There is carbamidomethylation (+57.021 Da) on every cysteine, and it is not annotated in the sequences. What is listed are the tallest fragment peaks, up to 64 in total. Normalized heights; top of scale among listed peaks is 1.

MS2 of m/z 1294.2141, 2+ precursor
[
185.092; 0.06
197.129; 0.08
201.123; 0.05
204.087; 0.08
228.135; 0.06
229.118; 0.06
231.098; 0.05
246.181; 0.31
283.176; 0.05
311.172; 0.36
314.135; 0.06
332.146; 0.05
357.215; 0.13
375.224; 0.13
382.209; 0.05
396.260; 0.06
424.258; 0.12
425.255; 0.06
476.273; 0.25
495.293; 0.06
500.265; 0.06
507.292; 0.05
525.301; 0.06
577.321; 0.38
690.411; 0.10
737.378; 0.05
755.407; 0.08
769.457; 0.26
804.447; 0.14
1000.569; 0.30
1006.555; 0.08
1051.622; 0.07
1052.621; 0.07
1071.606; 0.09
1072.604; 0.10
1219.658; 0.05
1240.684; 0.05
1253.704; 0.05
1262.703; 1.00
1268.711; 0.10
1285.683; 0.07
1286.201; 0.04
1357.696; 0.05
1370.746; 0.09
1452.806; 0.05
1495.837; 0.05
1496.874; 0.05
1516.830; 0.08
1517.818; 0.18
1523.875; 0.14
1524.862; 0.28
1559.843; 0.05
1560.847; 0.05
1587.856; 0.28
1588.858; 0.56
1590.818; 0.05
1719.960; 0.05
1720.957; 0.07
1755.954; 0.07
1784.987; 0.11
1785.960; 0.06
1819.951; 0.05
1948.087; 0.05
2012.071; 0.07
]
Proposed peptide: VETGILRPGM(+15.99)VVTFAPVNITTEVK
Reliability: 0.99
Modified residues: oxidation on M10
Calculated mass: 2586.4091 Da
Cleavages seen: 10 of 23
Source protein: Elongation factor 1-alpha 2 (EEF1A2, Q05639)
Organism: Homo sapiens
Observed mass: 2586.414 Da
Residues the ladder does not order: V1-E2, T3-R7, P8-V12, T13-F14, P16-V17, N18-I19, V23-K24
Interpreted peaks:
[
185.092; 0.06 [?]
197.129; 0.08 [?]
201.123; 0.05 [a2]
204.087; 0.08 [?]
228.135; 0.06 [?]
229.118; 0.06 [b2]
231.098; 0.05 [?]
246.181; 0.31 [y2]
283.176; 0.05 [?]
311.172; 0.36 [internal-PVN]
314.135; 0.06 [internal-TTE-H2O]
332.146; 0.05 [internal-TTE]
357.215; 0.13 [y3-H2O]
375.224; 0.13 [y3]
382.209; 0.05 [internal-APVN]
396.260; 0.06 [?]
424.258; 0.12 [internal-PVNI]
425.255; 0.06 [?]
476.273; 0.25 [y4]
495.293; 0.06 [?]
500.265; 0.06 [?]
507.292; 0.05 [?]
525.301; 0.06 [internal-PVNIT]
577.321; 0.38 [y5]
690.411; 0.10 [?]
737.378; 0.05 [?]
755.407; 0.08 [?]
769.457; 0.26 [b7]
804.447; 0.14 [y7]
1000.569; 0.30 [y9]
1006.555; 0.08 [?]
1051.622; 0.07 [?]
1052.621; 0.07 [?]
1071.606; 0.09 [y10]
1072.604; 0.10 [y10 M+1]
1219.658; 0.05 [?]
1240.684; 0.05 [?]
1253.704; 0.05 [?]
1262.703; 1.00 [?]
1268.711; 0.10 [b12]
1285.683; 0.07 [?]
1286.201; 0.04 [?]
1357.696; 0.05 [?]
1370.746; 0.09 [?]
1452.806; 0.05 [?]
1495.837; 0.05 [?]
1496.874; 0.05 [?]
1516.830; 0.08 [b14]
1517.818; 0.18 [?]
1523.875; 0.14 [?]
1524.862; 0.28 [?]
1559.843; 0.05 [?]
1560.847; 0.05 [?]
1587.856; 0.28 [b15]
1588.858; 0.56 [?]
1590.818; 0.05 [?]
1719.960; 0.05 [?]
1720.957; 0.07 [?]
1755.954; 0.07 [?]
1784.987; 0.11 [?]
1785.960; 0.06 [?]
1819.951; 0.05 [?]
1948.087; 0.05 [?]
2012.071; 0.07 [?]
]

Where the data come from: organism=Homo sapiens. Experimental condition: material: cell line; strain: CAOV3. Protease: trypsin. MS2 fragmentation method: HCD.